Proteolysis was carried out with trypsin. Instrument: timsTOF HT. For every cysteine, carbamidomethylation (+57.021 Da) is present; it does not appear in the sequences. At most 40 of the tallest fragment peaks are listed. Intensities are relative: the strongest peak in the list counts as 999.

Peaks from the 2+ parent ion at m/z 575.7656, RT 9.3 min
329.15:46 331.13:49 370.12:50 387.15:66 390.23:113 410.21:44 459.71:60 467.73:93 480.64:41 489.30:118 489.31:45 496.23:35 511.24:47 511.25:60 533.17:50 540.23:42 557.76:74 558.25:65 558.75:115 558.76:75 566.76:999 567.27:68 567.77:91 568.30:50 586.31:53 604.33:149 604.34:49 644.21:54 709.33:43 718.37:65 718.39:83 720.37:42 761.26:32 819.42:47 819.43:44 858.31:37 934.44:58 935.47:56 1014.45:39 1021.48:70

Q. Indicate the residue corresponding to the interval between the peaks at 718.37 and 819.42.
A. A difference of 101.05 is observed; it matches threonine (T), residue mass 101.05.

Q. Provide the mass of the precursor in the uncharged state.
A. First m/z − 1.00728, then × 2: 1149.517 Da.

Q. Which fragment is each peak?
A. 566.76 parent-H2O++, 604.33 y5, 390.23 y3, 467.73 y8++, 1021.48 y9, 718.37 y6, 511.25 y9++, 934.44 y8, 644.21 b6-H2O, 586.31 y5-H2O, 819.42 y7, 329.15 internal-NDV, 489.31 y4, 410.21 y7++, 858.31 b8-H2O

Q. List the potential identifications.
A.
- ESDTNDVDKK, probability 99%

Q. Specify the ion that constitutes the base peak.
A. m/z 566.76 = parent-H2O++; the whole peptide after loss of water.